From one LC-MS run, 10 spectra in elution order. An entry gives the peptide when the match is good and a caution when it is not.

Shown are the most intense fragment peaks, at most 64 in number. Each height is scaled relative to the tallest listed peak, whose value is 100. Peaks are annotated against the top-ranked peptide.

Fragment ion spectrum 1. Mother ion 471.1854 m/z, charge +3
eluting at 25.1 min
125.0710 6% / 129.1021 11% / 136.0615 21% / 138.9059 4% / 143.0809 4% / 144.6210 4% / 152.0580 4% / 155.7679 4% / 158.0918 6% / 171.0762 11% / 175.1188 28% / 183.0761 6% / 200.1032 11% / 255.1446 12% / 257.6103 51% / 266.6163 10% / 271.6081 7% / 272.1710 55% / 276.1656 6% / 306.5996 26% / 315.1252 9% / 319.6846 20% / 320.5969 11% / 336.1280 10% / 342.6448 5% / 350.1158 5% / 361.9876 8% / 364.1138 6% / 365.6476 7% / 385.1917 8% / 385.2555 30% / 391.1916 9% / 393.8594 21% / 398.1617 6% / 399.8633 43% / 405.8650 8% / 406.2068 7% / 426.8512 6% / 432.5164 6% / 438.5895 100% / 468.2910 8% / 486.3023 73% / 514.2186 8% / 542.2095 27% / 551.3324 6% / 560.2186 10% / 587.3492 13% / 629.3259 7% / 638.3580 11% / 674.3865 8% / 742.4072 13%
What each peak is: 158.09 is y1-NH3, 175.12 is y1, 255.14 is y2-NH3, 272.17 is y2, 320.60 is b5-H3PO4++, 336.13 is b3-H3PO4, 364.11 is b6-H3PO4++, 385.26 is y3, 468.29 is y4-H2O, 486.30 is y4, 587.35 is y5, 674.39 is y6
Possible identities:
  S(+79.97)EHS(+79.97)HSTTLPR (prob. 0.90)
Share of listed intensity explained: 33%
Species: Homo sapiens
Measured neutral mass: 1410.534 Da

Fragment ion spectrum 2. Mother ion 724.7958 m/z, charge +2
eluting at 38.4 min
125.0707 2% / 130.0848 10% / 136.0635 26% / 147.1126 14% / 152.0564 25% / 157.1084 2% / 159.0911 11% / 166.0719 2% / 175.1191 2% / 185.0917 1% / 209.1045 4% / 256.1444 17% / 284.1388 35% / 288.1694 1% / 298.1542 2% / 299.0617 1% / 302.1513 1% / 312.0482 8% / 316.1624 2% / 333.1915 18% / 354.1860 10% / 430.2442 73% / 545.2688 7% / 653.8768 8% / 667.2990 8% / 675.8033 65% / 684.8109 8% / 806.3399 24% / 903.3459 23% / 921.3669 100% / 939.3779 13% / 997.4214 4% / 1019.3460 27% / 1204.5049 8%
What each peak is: 130.08 is y1-NH3, 147.11 is y1, 159.09 is imm(W), 256.14 is internal PW-CO, 284.14 is internal PW, 316.16 is y2-NH3, 333.19 is y2, 354.19 is b3-H3PO4, 430.24 is y3, 545.27 is y4, 675.80 is p-H3PO4++, 806.34 is b7-H3PO4, 921.37 is b8-H3PO4, 997.42 is y8, 1019.35 is b8, 1204.50 is b10-H3PO4
Possible identities:
  RQS(+79.97)SSYDDPWK (prob. 0.95)
Share of listed intensity explained: 75%
Species: Homo sapiens
Measured neutral mass: 1447.577 Da

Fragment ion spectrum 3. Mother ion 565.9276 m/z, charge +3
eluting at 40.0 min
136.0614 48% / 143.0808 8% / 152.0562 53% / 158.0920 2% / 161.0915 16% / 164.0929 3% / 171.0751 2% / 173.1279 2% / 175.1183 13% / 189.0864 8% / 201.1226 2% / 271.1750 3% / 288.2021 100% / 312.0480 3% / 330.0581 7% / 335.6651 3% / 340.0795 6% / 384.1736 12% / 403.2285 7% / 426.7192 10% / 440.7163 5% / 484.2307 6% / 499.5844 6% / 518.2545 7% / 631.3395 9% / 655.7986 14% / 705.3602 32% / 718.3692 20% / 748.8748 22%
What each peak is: 158.09 is y1-NH3, 161.09 is a2, 171.08 is b2-H2O, 173.13 is internal LS-CO, 175.12 is y1, 189.09 is b2, 201.12 is internal LS, 271.18 is y2-NH3, 288.20 is y2, 384.17 is b7-H3PO4++, 403.23 is y3, 440.72 is b8-H3PO4++, 484.23 is b9-H3PO4++, 518.25 is y4, 631.34 is y5, 655.80 is b12-H3PO4++, 705.36 is y12-H3PO4++, 718.37 is y6, 748.87 is y13-H3PO4++
Possible identities:
  TSTDRHS(+79.97)LSLDDIR (prob. 0.60)
  TST(+79.97)DRHSLSLDDIR (prob. 0.40)
These differ only in where the modification sits.
Species: Homo sapiens
Measured neutral mass: 1694.761 Da

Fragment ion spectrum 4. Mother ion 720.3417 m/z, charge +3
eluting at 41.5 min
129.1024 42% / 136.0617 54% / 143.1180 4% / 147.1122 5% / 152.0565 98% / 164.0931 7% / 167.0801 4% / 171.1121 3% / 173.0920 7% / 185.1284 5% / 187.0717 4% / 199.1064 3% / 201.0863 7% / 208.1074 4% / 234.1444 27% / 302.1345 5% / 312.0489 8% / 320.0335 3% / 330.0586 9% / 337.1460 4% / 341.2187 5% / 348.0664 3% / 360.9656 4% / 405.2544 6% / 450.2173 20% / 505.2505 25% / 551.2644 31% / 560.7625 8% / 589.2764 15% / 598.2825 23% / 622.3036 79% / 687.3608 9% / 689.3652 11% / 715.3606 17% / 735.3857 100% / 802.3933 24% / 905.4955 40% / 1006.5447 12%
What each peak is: 129.10 is y1-H2O, 143.12 is internal GI-CO, 147.11 is y1, 171.11 is internal GI, 173.09 is y3-H2O++, 185.13 is internal LA, 187.07 is internal AD, 199.11 is internal PT, 201.09 is internal AE, 234.14 is y2, 302.13 is internal TAE, 450.22 is y4, 551.26 is y5, 622.30 is y6, 687.36 is a7, 715.36 is b7, 735.39 is y7, 802.39 is b8, 905.50 is y9, 1006.54 is y10
Possible identities:
  KVTAEADSSS(+79.97)PTGILATSESK (prob. 0.75)
  KVTAEADSS(+79.97)SPTGILATSESK (prob. 0.20)
These differ only in where the modification sits.
Species: Homo sapiens
Measured neutral mass: 2158.003 Da

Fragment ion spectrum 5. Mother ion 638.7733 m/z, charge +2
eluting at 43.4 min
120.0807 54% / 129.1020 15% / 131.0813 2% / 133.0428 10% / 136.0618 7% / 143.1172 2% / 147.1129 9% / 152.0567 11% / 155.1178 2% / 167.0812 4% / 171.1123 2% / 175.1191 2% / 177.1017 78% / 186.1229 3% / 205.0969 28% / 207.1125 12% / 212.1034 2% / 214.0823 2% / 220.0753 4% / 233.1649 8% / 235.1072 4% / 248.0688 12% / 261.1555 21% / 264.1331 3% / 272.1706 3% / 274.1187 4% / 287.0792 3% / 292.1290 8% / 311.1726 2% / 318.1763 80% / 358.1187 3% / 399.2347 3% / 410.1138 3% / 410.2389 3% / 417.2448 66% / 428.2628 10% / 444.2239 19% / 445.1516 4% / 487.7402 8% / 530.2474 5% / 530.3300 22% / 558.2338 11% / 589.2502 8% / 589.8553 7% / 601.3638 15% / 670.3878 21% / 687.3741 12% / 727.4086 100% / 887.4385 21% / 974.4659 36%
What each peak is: 120.08 is imm(F), 129.10 is y1-H2O, 133.04 is imm(C(cam)), 147.11 is y1, 177.10 is a2, 186.12 is y2-H2O, 205.10 is b2, 207.11 is internal FS-CO, 220.08 is internal SC(+57.02)-CO, 235.11 is internal FS, 248.07 is internal SC(+57.02), 261.16 is y3, 264.13 is a3, 274.12 is b3-H2O, 292.13 is b3, 318.18 is y4, 417.24 is y5, 444.22 is y10-H3PO4++, 487.74 is y11-H3PO4++, 530.33 is y6, 601.36 is y7, 670.39 is y8-H3PO4, 727.41 is y9-H3PO4, 887.44 is y10-H3PO4, 974.47 is y11-H3PO4
Possible identities:
  GFSC(+57.02)GS(+79.97)AIVGGGK (prob. 0.99)
Share of listed intensity explained: 84%
Species: Homo sapiens
Measured neutral mass: 1275.532 Da

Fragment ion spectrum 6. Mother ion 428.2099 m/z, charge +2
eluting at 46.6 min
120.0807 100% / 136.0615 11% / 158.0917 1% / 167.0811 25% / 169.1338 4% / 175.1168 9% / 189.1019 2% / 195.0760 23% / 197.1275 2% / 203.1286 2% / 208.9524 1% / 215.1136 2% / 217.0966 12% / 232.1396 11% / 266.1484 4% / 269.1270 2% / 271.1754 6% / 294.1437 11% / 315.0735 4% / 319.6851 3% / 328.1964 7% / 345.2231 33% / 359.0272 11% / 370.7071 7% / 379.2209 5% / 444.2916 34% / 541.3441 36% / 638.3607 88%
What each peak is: 120.08 is imm(F), 158.09 is y1-NH3, 169.13 is internal PV-CO, 175.12 is y1, 197.13 is internal PV, 215.11 is y2-NH3, 217.10 is b2-H3PO4, 232.14 is y2, 271.18 is y5++, 315.07 is b2, 328.20 is y3-NH3, 345.22 is y3, 379.22 is p-H3PO4++, 444.29 is y4, 541.34 is y5
Possible identities:
  FS(+79.97)PVLGR (prob. 0.99)
Share of listed intensity explained: 58%
Species: Homo sapiens
Measured neutral mass: 854.405 Da

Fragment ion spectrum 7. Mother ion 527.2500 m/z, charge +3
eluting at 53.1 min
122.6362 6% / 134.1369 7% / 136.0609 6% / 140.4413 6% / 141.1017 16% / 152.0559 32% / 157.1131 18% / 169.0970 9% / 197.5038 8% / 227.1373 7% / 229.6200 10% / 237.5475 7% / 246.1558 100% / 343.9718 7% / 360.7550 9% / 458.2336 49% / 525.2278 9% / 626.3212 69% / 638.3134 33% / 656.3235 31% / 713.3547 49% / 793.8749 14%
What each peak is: 141.10 is internal PA-CO, 169.10 is internal PA, 229.62 is y4++, 246.16 is y2, 458.23 is y4, 626.32 is y6, 656.32 is b7-H3PO4, 713.35 is y7
Possible identities:
  ALS(+79.97)SDSILSPAPDAR (prob. 0.30)
  ALSSDS(+79.97)ILSPAPDAR (prob. 0.30)
  ALSS(+79.97)DSILSPAPDAR (prob. 0.25)
These differ only in where the modification sits.
Species: Homo sapiens
Measured neutral mass: 1578.728 Da

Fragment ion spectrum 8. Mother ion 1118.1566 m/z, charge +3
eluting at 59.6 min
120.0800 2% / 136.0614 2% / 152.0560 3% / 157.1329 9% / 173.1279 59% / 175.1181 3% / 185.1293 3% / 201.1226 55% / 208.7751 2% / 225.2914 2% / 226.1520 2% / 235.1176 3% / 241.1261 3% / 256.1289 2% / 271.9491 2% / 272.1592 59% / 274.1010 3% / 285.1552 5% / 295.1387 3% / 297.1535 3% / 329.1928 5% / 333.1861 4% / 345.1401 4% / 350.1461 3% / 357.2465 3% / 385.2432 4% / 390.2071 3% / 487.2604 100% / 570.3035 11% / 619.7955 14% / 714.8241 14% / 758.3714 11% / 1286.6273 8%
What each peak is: 120.08 is imm(F), 157.13 is internal AI-CO, 173.13 is a2, 175.12 is y1, 185.13 is internal AI, 201.12 is b2, 235.12 is internal PH, 272.16 is b3, 274.10 is internal SDA, 333.19 is y3, 345.14 is internal SDAA, 350.15 is internal PHD, 357.25 is a4, 385.24 is b4, 390.21 is y4, 487.26 is y5, 714.82 is y14++, 758.37 is y8-H3PO4
Possible identities:
  TVAISDAAQLPHDYC(+57.02)TT(+79.97)PGGTLFSTT(+79.97)PGGTR (prob. 0.25)
  TVAIS(+79.97)DAAQLPHDYC(+57.02)TTPGGTLFSTT(+79.97)PGGTR (prob. 0.20)
  TVAISDAAQLPHDYC(+57.02)T(+79.97)TPGGTLFSTT(+79.97)PGGTR (prob. 0.10)
  TVAISDAAQLPHDYC(+57.02)TT(+79.97)PGGTLFS(+79.97)TTPGGTR (prob. 0.10)
These differ only in where the modification sits.
Measured neutral mass: 3351.448 Da

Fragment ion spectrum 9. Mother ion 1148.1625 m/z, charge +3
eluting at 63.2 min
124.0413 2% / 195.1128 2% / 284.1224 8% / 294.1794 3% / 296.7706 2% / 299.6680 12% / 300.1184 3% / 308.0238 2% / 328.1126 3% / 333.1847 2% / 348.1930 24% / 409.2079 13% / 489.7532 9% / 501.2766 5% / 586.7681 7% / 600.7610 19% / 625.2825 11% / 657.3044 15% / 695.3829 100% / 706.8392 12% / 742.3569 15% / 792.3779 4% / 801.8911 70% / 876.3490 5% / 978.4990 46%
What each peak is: 195.11 is internal PP, 284.12 is internal EPG, 294.18 is internal PPV, 299.67 is y6++, 300.12 is a3, 328.11 is b3, 333.18 is y3, 348.19 is y7++, 409.21 is internal PPVD, 489.75 is y10++, 501.28 is y5, 625.28 is internal PPVDSE, 695.38 is y7, 801.89 is y16++, 978.50 is y10
Possible identities:
  DPDSNPYSLLDTS(+79.97)EPEPPVDSEPGEPPPASAR (prob. 0.40)
  DPDS(+79.97)NPYSLLDTSEPEPPVDSEPGEPPPASAR (prob. 0.15)
  DPDSNPY(+79.97)SLLDTSEPEPPVDSEPGEPPPASAR (prob. 0.10)
  DPDSNPYSLLDT(+79.97)SEPEPPVDSEPGEPPPASAR (prob. 0.10)
These differ only in where the modification sits.
Measured neutral mass: 3441.466 Da

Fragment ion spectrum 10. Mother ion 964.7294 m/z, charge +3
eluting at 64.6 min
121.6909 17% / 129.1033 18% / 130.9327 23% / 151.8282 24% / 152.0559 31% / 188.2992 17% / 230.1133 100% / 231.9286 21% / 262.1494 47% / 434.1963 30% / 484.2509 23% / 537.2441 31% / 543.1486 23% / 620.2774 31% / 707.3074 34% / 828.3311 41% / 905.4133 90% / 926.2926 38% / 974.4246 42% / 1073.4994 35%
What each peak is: 230.11 is b2, 262.15 is y2, 434.20 is y4, 537.24 is y10-H3PO4++, 620.28 is y5, 707.31 is y6, 905.41 is y8, 974.42 is y9-H3PO4, 1073.50 is y10-H3PO4
Possible identities:
  TQT(+79.97)PQLHFLDTDDEVS(+79.97)PTSWGDSR (prob. 0.80)
  TQTPQLHFLDT(+79.97)DDEVS(+79.97)PTSWGDSR (prob. 0.10)
These differ only in where the modification sits.
Species: Homo sapiens
Measured neutral mass: 2891.166 Da

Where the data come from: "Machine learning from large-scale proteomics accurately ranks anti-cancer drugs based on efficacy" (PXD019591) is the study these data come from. Derived from Homo sapiens. Sample conditions: material: cancer cell line. Proteins were proteolysed with trypsin. The spectra were recorded on Q Exactive Plus.